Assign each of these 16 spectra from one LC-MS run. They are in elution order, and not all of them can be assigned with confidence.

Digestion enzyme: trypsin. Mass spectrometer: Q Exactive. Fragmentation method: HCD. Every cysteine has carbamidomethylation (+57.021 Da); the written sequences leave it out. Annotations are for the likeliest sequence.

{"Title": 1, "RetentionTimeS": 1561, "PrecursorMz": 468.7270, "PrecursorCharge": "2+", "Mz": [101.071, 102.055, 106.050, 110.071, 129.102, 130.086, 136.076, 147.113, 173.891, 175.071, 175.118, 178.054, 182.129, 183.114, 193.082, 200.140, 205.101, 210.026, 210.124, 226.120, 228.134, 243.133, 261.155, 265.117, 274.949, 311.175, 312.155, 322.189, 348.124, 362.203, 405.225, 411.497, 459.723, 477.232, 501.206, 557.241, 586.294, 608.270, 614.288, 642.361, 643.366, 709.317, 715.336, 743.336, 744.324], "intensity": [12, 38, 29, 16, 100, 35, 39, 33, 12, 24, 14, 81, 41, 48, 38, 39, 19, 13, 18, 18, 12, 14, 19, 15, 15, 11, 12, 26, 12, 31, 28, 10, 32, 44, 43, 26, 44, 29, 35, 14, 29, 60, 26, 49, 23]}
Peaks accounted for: 147.11 [y1]; 261.16 [y2]; 362.20 [y3]; 477.23 [y4]; 608.27 [y5]; 709.32 [y6]; 228.13 [b2]; 129.10 [y1-18]; 130.09 [y1-17]; 210.12 [b2-18]; 312.16 [b3-17]; 557.24 [b5-18]; 101.07 [a1]; 200.14 [a2]; 459.72 [precursor-18^2]; 348.12 [int TMD]
Best match: QVTMDTNK [98%]
Modifications: none
Elemental formula: C37H65N11O15S
Monoisotopic mass: 935.4382 Da
Share of listed intensity explained: 39%
Order taken from the database: Q1-V2

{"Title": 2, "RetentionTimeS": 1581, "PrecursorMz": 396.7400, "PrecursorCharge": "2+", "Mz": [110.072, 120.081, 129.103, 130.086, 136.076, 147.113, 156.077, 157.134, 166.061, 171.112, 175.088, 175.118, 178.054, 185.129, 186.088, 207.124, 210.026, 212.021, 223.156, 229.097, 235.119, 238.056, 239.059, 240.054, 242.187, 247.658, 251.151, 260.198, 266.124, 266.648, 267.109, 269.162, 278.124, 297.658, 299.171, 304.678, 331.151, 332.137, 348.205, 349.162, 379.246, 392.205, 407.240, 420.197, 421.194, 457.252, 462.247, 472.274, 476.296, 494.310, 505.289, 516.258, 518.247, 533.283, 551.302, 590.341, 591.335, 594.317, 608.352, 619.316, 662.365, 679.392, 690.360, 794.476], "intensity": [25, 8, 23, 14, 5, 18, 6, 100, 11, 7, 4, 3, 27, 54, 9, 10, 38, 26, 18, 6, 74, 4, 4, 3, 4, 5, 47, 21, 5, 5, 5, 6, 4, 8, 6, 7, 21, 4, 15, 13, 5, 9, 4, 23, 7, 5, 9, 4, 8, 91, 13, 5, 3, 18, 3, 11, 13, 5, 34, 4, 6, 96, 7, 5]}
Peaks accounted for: 147.11 [y1]; 260.20 [y2]; 494.31 [y4]; 247.66 [y4^2]; 608.35 [y5]; 304.68 [y5^2]; 679.39 [y6]; 185.13 [b2]; 299.17 [b3]; 533.28 [b5]; 129.10 [y1-18]; 130.09 [y1-17]; 242.19 [y2-18]; 379.25 [y3-18]; 476.30 [y4-18]; 662.37 [y6-17]; 516.26 [b5-17]; 157.13 [a2]; 505.29 [a5]; 186.09 [int AN]; 207.12 [int PH-28]; 223.16 [int HL-28]; 235.12 [int PH]; 251.15 [int HL]; 348.21 [int PHL]; 349.16 [int NPH]; 420.20 [int ANPH]; 462.25 [int NPHL]; 110.07 [immonium H]
Best match: LANPHLK [65%]

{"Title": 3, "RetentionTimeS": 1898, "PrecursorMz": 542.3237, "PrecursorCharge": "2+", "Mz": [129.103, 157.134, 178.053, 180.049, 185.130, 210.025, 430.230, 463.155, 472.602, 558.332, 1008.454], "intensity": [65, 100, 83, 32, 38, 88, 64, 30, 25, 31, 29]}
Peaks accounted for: 430.23 [y4]; 558.33 [y5]; 185.13 [b2]; 129.10 [y1-18]; 157.13 [a2]
Best match: AIEIVKPGEK [90%]
Modifications: none
Elemental formula: C49H86N12O15
Monoisotopic mass: 1082.6336 Da
Share of listed intensity explained: 51%
Order taken from the database: A1-I2, E3-V5, P7-K10

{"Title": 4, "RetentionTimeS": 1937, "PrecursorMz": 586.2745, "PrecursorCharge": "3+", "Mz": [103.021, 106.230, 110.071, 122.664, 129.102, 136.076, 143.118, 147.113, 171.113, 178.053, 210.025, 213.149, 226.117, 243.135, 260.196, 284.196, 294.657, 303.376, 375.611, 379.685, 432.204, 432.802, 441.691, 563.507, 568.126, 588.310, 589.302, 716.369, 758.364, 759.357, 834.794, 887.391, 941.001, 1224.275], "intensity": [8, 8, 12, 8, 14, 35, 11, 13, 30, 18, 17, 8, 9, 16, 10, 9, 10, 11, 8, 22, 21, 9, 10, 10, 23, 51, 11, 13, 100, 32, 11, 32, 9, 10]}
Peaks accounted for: no assignments
Best match: unknown

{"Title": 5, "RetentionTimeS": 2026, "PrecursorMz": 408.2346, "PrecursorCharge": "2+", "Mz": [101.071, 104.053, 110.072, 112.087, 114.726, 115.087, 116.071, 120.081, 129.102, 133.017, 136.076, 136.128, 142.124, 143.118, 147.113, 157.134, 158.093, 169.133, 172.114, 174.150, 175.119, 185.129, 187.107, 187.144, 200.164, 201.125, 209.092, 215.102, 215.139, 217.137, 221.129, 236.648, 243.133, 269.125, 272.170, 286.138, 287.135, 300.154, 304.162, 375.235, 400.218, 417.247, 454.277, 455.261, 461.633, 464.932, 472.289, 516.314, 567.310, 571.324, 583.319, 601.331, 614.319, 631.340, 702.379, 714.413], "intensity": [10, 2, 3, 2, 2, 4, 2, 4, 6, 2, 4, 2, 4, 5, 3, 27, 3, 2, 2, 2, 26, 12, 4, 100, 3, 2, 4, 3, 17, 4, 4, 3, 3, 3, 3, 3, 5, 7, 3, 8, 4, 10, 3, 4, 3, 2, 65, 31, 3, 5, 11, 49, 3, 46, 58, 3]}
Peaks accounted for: 175.12 [y1]; 304.16 [y2]; 417.25 [y3]; 516.31 [y4]; 631.34 [y5]; 702.38 [y6]; 185.13 [b2]; 300.15 [b3]; 158.09 [y1-17]; 287.14 [y2-17]; 400.22 [y3-17]; 614.32 [y5-17]; 157.13 [a2]; 286.14 [int ADV]; 112.09 [immonium R-17]
Best match: IADVIER [95%]
Modifications: none
Elemental formula: C35H62N10O12
Monoisotopic mass: 814.4549 Da
Share of listed intensity explained: 40%
Order taken from the database: none

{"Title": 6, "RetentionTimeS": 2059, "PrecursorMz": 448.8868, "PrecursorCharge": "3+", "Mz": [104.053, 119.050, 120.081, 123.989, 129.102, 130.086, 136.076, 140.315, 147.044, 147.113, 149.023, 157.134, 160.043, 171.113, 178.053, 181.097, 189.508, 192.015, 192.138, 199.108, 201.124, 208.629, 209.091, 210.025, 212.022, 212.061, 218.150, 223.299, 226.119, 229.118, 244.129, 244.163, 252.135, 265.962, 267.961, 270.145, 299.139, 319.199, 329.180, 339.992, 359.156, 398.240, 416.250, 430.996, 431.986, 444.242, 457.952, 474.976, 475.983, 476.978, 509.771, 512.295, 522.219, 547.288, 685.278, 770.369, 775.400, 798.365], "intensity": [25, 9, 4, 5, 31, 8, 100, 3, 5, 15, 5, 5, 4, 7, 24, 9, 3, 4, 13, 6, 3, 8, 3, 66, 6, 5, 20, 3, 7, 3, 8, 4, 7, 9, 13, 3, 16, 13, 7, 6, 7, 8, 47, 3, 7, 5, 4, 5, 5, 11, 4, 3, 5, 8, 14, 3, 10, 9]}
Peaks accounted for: 147.11 [y1]; 218.15 [y2]; 319.20 [y3]; 416.25 [y4]; 208.63 [y4^2]; 547.29 [y5]; 775.40 [y7]; 509.77 [y9^2]; 685.28 [b5]; 798.37 [b6]; 129.10 [y1-18]; 130.09 [y1-17]; 201.12 [y2-17]; 398.24 [y4-18]; 299.14 [a2]; 770.37 [a6]; 171.11 [int PT-28]; 181.10 [int PT-18]; 199.11 [int PT]; 229.12 [int DI]; 244.13 [int DK]; 252.14 [int PTA-18]; 270.15 [int PTA]; 359.16 [int DKD]; 522.22 [int YDKD]; 104.05 [immonium M]; 136.08 [immonium Y]
Best match: YYDKDIMPTAK [98%]
Modifications: none
Elemental formula: C61H93N13O19S
Monoisotopic mass: 1343.6431 Da
Share of listed intensity explained: 61%
Order taken from the database: D3-K4

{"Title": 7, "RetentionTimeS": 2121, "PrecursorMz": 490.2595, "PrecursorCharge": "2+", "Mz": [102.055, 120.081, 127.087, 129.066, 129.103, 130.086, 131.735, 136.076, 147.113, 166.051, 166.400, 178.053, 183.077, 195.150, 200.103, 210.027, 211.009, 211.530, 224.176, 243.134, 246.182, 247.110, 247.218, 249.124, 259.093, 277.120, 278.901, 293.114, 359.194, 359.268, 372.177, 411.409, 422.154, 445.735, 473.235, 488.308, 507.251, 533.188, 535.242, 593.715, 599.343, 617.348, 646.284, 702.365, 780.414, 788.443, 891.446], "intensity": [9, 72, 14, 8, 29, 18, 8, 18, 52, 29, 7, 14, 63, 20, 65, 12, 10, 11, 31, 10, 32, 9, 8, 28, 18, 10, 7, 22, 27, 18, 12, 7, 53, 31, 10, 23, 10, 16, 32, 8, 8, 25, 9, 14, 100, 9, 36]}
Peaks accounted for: 147.11 [y1]; 246.18 [y2]; 359.27 [y3]; 488.31 [y4]; 617.35 [y5]; 780.41 [y6]; 200.10 [b2]; 129.10 [y1-18]; 130.09 [y1-17]; 599.34 [y5-18]; 891.45 [y7-17]; 445.74 [y7-18^2]; 183.08 [b2-17]; 243.13 [int EL]; 259.09 [int EE]; 293.11 [int YE]; 372.18 [int EEL]; 422.15 [int YEE]; 535.24 [int YEEL]; 102.06 [immonium E]; 136.08 [immonium Y]
Best match: AQYEELVK [98%]
Modifications: none
Elemental formula: C44H70N10O15
Monoisotopic mass: 978.5022 Da
Share of listed intensity explained: 62%
Order taken from the database: A1-Q2

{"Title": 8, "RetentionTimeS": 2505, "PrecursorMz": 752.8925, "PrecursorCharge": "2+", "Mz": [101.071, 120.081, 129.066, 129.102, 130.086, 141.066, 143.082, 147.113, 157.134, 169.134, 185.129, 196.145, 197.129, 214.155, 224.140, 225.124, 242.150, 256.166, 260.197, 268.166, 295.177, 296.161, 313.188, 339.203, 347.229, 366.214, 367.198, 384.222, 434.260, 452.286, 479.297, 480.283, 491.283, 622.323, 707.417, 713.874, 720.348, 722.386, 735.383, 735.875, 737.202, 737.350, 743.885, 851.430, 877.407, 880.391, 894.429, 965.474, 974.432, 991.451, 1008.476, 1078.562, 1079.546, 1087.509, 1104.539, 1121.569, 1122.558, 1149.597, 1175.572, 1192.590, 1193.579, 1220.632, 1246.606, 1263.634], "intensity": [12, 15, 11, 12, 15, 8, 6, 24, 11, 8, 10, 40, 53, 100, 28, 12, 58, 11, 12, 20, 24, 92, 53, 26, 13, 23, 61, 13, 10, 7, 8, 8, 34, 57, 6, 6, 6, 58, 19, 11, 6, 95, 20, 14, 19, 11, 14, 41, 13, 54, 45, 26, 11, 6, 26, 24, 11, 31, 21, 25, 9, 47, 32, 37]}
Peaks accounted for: no assignments
Best match: no peptide assigned

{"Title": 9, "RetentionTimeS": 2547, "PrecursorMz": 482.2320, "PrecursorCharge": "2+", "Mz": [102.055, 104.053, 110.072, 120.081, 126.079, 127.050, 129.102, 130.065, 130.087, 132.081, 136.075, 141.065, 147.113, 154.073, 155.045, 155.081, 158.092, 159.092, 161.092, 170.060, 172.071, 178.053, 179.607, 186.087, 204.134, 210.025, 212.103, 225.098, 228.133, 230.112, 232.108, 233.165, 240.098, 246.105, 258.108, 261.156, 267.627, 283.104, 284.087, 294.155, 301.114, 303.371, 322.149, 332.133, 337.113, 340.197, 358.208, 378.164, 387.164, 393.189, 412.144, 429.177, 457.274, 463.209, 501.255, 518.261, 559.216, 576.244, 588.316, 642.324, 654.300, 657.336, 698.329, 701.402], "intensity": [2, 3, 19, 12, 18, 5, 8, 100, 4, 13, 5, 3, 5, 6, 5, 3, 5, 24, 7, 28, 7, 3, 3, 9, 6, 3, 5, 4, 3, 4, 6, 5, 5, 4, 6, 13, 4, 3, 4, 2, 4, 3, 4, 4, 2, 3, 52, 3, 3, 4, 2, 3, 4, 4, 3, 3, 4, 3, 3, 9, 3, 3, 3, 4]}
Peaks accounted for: no assignments
Best match: unidentified

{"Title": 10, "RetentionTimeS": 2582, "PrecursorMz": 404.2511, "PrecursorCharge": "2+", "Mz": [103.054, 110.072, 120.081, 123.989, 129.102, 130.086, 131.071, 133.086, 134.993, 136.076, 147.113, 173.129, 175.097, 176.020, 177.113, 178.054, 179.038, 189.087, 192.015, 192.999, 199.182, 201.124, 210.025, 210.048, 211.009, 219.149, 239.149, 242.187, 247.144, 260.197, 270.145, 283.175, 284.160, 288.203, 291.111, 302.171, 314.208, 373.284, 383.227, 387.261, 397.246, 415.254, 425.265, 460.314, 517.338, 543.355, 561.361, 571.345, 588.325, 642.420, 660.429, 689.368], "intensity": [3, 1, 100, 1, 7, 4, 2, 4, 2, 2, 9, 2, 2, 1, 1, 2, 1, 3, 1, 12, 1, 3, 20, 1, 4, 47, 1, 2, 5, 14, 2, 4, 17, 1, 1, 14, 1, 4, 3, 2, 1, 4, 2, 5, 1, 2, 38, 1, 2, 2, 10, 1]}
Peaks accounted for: 147.11 [y1]; 260.20 [y2]; 373.28 [y3]; 460.31 [y4]; 561.36 [y5]; 660.43 [y6]; 247.14 [b2]; 129.10 [y1-18]; 130.09 [y1-17]; 242.19 [y2-18]; 543.36 [y5-18]; 642.42 [y6-18]; 219.15 [a2]; 173.13 [int VT-28]; 189.09 [int TS]; 201.12 [int VT]; 284.16 [int TSL-18]; 302.17 [int TSL]; 314.21 [int SLL]; 415.25 [int TSLL]; 120.08 [immonium F]
Best match: FVTSLLK [98%]
Modifications: none
Elemental formula: C39H66N8O10
Monoisotopic mass: 806.4902 Da
Share of listed intensity explained: 77%
Order taken from the database: none

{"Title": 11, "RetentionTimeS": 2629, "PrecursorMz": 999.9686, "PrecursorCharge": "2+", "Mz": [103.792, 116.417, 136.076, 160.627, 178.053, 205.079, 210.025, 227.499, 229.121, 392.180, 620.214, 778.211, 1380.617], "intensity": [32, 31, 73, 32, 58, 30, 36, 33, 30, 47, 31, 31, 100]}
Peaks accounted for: 1380.62 [y12]; 229.12 [b2]; 392.18 [b3]; 136.08 [immonium Y]
Best match: EVYLNPEESTDVANYQK [60%]

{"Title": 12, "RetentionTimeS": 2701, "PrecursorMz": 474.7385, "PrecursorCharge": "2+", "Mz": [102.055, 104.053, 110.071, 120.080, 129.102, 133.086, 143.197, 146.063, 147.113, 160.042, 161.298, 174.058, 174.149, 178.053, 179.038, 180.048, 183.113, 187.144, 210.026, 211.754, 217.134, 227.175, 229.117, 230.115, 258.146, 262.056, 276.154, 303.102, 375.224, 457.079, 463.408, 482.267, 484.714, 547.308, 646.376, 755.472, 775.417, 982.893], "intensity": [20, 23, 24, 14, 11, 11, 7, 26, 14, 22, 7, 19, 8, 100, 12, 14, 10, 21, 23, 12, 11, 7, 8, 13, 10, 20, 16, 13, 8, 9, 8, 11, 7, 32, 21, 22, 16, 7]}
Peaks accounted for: 147.11 [y1]; 276.15 [y2]; 375.22 [y3]; 547.31 [y5]; 646.38 [y6]; 775.42 [y7]; 174.06 [b1]; 303.10 [b2]; 129.10 [y1-18]; 258.15 [y2-18]; 146.06 [a1]; 102.06 [immonium E]; 104.05 [immonium M]
Best match: [Acetyl]-MEVATVEK [95%]
Modifications: acetylation on the N-terminus
Elemental formula: C40H69N9O15S
Monoisotopic mass: 947.4634 Da
Share of listed intensity explained: 36%
Order taken from the database: A4-T5

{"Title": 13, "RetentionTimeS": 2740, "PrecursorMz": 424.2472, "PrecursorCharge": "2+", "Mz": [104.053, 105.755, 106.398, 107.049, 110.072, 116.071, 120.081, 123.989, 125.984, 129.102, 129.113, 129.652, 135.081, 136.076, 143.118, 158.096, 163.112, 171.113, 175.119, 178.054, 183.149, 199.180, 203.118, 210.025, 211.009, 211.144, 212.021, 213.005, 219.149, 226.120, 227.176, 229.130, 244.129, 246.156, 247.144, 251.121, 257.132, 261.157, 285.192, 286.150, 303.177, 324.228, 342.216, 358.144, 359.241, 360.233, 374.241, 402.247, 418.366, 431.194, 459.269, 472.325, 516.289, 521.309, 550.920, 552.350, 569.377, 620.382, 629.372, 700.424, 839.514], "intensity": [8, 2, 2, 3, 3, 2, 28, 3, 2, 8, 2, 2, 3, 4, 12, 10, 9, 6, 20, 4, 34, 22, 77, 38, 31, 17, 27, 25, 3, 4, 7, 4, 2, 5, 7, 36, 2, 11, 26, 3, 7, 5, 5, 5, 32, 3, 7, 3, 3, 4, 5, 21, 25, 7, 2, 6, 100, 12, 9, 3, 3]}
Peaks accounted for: 175.12 [y1]; 246.16 [y2]; 359.24 [y3]; 472.33 [y4]; 569.38 [y5]; 285.19 [y5^2]; 700.42 [y6]; 229.13 [y2-17]; 342.22 [y3-17]; 552.35 [y5-17]; 251.12 [a2]; 324.23 [int PIL]; 104.05 [immonium M]; 120.08 [immonium F]; 129.11 [immonium R]
Best match: FMPILAR [98%]
Modifications: none
Elemental formula: C40H66N10O8S
Monoisotopic mass: 846.4786 Da
Share of listed intensity explained: 39%
Order taken from the database: none

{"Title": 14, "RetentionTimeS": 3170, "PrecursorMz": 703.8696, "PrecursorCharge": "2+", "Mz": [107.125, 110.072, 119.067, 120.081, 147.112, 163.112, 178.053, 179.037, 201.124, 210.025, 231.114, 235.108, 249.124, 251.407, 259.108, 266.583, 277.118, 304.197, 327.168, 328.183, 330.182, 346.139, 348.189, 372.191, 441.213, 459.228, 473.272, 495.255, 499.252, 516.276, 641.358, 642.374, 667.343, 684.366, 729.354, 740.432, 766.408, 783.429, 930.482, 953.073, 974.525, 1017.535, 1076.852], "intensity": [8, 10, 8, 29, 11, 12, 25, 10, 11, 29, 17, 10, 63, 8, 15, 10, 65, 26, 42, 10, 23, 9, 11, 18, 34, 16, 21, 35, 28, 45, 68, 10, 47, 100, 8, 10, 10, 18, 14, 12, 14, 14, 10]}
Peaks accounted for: no assignments
Best match: no peptide assigned

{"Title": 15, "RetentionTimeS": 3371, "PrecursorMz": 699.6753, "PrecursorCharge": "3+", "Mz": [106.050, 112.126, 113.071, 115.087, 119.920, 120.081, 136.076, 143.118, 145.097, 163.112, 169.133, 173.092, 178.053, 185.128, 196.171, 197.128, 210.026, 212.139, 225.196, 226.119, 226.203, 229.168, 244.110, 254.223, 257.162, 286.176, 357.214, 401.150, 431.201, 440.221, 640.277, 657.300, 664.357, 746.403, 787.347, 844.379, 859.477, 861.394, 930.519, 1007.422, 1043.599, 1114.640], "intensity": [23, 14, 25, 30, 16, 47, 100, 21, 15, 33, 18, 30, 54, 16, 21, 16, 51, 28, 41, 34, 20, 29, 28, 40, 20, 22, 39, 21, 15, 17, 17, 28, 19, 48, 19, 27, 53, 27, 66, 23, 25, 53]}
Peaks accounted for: no assignments
Best match: unknown
Several fragments fit a peptide of similar m/z: TAIALAIAQELGTK [z=2] - 173.09 [b2]; 286.18 [b3]; 357.21 [b4]; 746.40 [y7]; 930.52 [y9]; 1114.64 [y11]

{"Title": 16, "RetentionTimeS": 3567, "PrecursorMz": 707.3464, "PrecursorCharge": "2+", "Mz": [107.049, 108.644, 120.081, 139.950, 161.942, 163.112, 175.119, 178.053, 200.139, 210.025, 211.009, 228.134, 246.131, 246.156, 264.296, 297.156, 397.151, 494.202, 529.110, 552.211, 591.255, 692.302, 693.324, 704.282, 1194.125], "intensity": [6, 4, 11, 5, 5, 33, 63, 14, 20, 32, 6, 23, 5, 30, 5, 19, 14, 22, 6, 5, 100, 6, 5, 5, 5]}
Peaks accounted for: no assignments
Best match: no reliable match